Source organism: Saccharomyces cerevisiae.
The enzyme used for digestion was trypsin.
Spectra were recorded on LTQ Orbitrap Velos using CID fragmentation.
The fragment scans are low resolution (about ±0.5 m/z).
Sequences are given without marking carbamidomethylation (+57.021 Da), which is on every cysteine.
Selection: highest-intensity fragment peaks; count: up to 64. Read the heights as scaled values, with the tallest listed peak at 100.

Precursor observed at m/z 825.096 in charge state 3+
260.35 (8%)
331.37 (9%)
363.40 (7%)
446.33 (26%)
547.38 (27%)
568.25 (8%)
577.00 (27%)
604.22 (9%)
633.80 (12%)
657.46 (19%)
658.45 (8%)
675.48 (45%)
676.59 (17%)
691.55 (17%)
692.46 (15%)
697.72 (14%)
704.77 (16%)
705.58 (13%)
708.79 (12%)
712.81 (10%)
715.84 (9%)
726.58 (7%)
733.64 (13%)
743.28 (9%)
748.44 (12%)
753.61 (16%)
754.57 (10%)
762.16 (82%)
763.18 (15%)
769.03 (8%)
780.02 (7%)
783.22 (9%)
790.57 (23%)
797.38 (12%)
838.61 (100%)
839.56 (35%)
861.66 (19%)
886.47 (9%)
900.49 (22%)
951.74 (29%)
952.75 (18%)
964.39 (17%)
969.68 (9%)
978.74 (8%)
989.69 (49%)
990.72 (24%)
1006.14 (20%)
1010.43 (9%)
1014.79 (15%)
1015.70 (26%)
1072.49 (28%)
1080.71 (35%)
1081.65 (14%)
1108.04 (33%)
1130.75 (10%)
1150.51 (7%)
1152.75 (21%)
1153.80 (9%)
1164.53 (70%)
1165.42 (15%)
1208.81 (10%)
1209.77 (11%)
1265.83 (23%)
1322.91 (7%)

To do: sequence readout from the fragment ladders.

The neutral mass is 2472.266 Da for the 3+ precursor at m/z 825.096.

y ladder from the C-terminus, baseline water + proton = 19.018:
y2 260.35: +241.33 = a gap that may be K/Q + L/I (this step gives no order)
y3 331.37: +71.02 = A
y4 446.33: +114.96 = D
y5 547.38: +101.05 = T
y6 675.48: +128.10 = K/Q
y7 838.61: +163.13 = Y
y8 951.74: +113.13 = L/I
y9 1080.71: +128.97 = E
y10 1208.81: +128.10 = K/Q
How far from the last y ion to MH+? 1264.46 = an open gap

b ions, from the N-terminus, starting at a proton (1.007):
b? 691.55: +690.54 = an open gap
b? 790.57: +99.02 = V
b? 861.66: +71.09 = A
b? 989.69: +128.03 = K/Q
b? 1152.75: +163.06 = Y
b? 1265.83: +113.08 = L/I

Sequence with mass gaps: [gap 690.54]VA(K/Q)YL(K/Q)ELY(K/Q)TDA[gap 241.33]. Mass does not tell L from I, so L stands for either.

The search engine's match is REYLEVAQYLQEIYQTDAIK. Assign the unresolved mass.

Gap 690.54 -> REYLE (690.334)
Gap 241.33 -> IK (241.179)
Its calculated mass is 2472.254 Da, and the precursor gives 2472.266.

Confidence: 0.99
Ions assigned: 260.35 y(2)+ +IK, 331.37 y(3)+ +A, 446.33 y(4)+ +D, 547.38 y(5)+ +T, 675.48 y(6)+ +Q, 838.61 y(7)+ +Y, 951.74 y(8)+ +I, 1080.71 y(9)+ +E, 1208.81 y(10)+ +Q, 743.28 y(12)++ +YL, 691.55 b(5)+, 790.57 b(6)+ +V, 861.66 b(7)+ +A, 989.69 b(8)+ +Q, 1152.75 b(9)+ +Y, 577.00 b(9)++, 1265.83 b(10)+ +L, 633.80 b(10)++, 697.72 b(11)++ +Q, 762.16 b(12)++ +E, 964.39 b(15)++ +IYQ, 1014.79 b(16)++ +T, 1072.49 b(17)++ +D, 1108.04 b(18)++ +A, 1164.53 b(19)++ +I, 676.59 y(6)+ M+1, 839.56 y(7)+ M+1, 952.75 y(8)+ M+1, 990.72 b(8)+ M+1, 1081.65 y(9)+ M+1, 1153.80 b(9)+ M+1